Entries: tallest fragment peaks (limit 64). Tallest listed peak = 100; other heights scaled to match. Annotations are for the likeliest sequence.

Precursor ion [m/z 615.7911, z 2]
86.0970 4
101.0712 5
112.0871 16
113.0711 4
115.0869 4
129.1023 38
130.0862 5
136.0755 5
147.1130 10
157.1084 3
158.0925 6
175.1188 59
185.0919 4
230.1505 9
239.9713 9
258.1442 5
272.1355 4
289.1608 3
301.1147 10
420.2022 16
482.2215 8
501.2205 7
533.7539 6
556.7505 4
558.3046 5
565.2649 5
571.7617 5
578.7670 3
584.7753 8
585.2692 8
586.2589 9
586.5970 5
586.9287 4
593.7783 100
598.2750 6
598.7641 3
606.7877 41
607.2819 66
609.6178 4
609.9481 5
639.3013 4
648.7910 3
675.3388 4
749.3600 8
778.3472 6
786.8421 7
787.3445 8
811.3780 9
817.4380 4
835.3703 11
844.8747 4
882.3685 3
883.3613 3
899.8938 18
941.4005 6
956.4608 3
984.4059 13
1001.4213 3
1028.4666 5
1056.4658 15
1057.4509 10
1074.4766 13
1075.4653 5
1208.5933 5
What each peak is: {"precursor-NH3^2+": 607.2819, "y1": 175.1188, "precursor-H2O^2+": 606.7877, "y3": 420.2022, "immonium R-NH3": 112.0871, "b9": 1056.4658, "y8-NH3": 984.4059, "b2": 230.1505, "b7": 811.3780, "y6": 749.3600, "b4": 482.2215, "y8^2+": 501.2205, "y1-NH3": 158.0925, "y9^2+": 565.2649, "a9": 1028.4666, "y2-NH3": 272.1355, "y9-NH3^2+": 556.7505, "immonium L/I": 86.0970, "y1-H2O": 157.1084, "y2": 289.1608, "y7-NH3": 883.3613, "y8": 1001.4213, "y7-H2O": 882.3685}
Candidate: TKTEISEMNR + a sodium ion in place of a proton (+21.982 Da) (site open)
Confidence: good
Measured neutral mass: 1229.568 Da

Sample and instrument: Species in the dataset: Homo sapiens and Mus musculus. Cleaved with trypsin. MS used: Q Exactive.